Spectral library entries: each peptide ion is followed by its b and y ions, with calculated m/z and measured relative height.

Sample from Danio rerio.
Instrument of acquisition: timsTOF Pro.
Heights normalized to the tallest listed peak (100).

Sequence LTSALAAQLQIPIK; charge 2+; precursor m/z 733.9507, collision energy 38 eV
357.250 / 100 = y3
981.609 / 96 = y9
910.572 / 82 = y8
839.535 / 57 = y7
711.476 / 33 = y6
1094.693 / 21 = y10
486.292 / 19 = b5
470.334 / 10 = y4
598.392 / 9 = y5
1252.762 / 9 = y12
215.139 / 8 = b2
628.366 / 7 = b7
373.208 / 7 = b4
1165.730 / 4 = y11
756.425 / 4 = b8
1110.652 / 4 = b11
869.509 / 4 = b9
557.329 / 4 = b6
302.171 / 3 = b3
1353.810 / 3 = y13
997.568 / 2 = b10
1320.789 / 1 = b13
260.197 / 1 = y2

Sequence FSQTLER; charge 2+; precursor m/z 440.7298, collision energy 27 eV
518.293 / 100 = y4
646.352 / 45 = y5
733.384 / 32 = y6
304.162 / 22 = y2
417.246 / 10 = y3
577.298 / 9 = b5
235.108 / 6 = b2
363.166 / 4 = b3
464.214 / 4 = b4

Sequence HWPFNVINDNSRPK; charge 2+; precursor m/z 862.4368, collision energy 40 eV
324.146 / 100 = b2
1303.675 / 19 = y11
830.411 / 15 = y7
601.342 / 14 = y5
781.378 / 12 = b6
1042.564 / 12 = y9
716.369 / 11 = y6
1400.728 / 11 = y12
943.496 / 11 = y8
682.310 / 10 = b5
487.299 / 10 = y4
400.267 / 9 = y3
1008.505 / 9 = b8
568.267 / 7 = b4
1156.607 / 4 = y10
421.198 / 3 = b3
894.462 / 3 = b7

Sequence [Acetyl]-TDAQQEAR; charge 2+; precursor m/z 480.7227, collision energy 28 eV
375.199 / 100 = y3
631.316 / 88 = y5
503.257 / 81 = y4
702.353 / 52 = y6
817.380 / 37 = y7
458.188 / 28 = b4

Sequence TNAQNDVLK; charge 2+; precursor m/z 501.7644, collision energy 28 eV
260.197 / 100 = y2
716.394 / 87 = y6
474.292 / 70 = y4
415.194 / 57 = b4
588.335 / 52 = y5
359.265 / 46 = y3
901.474 / 40 = y8
787.431 / 35 = y7
287.135 / 33 = b3
644.263 / 28 = b6
529.237 / 17 = b5
743.332 / 15 = b7

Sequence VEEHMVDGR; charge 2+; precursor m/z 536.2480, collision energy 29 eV
714.335 / 100 = y6
577.276 / 83 = y5
843.378 / 55 = y7
725.329 / 40 = b6
347.167 / 33 = y3
495.220 / 32 = b4
229.118 / 25 = b2
626.260 / 25 = b5
358.161 / 22 = b3
232.140 / 20 = y2
840.356 / 18 = b7
972.420 / 17 = y8
446.236 / 11 = y4

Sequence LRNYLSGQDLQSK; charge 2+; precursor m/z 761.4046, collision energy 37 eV
1047.522 / 100 = b9
932.495 / 89 = b8
590.314 / 80 = y5
362.203 / 70 = y3
862.427 / 68 = y8
234.145 / 66 = y2
775.394 / 50 = y7
660.383 / 48 = b5
547.299 / 45 = b4
804.436 / 45 = b7
1160.606 / 45 = b10
384.235 / 25 = b3
475.287 / 23 = y4
747.415 / 20 = b6

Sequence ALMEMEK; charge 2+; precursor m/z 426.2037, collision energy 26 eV
536.238 / 100 = y4
407.196 / 82 = y3
667.279 / 60 = y5
276.155 / 50 = y2
780.363 / 35 = y6

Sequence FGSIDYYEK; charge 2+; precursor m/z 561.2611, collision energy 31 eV
917.425 / 100 = y7
602.282 / 71 = y4
974.447 / 69 = y8
439.219 / 68 = y3
717.309 / 62 = y5
830.393 / 29 = y6
276.155 / 26 = y2
292.129 / 15 = b3
205.097 / 9 = b2
405.213 / 6 = b4
520.240 / 6 = b5
683.304 / 6 = b6

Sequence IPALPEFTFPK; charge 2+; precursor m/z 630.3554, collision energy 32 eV
865.445 / 100 = y7
282.181 / 34 = b3
639.350 / 30 = y5
391.234 / 30 = y3
395.265 / 22 = b4
1146.619 / 21 = y10
1049.567 / 17 = y9
978.529 / 16 = y8
768.393 / 15 = y6
492.282 / 13 = y4
1016.545 / 8 = b9
621.361 / 6 = b6
869.477 / 6 = b8
768.429 / 4 = b7
244.166 / 3 = y2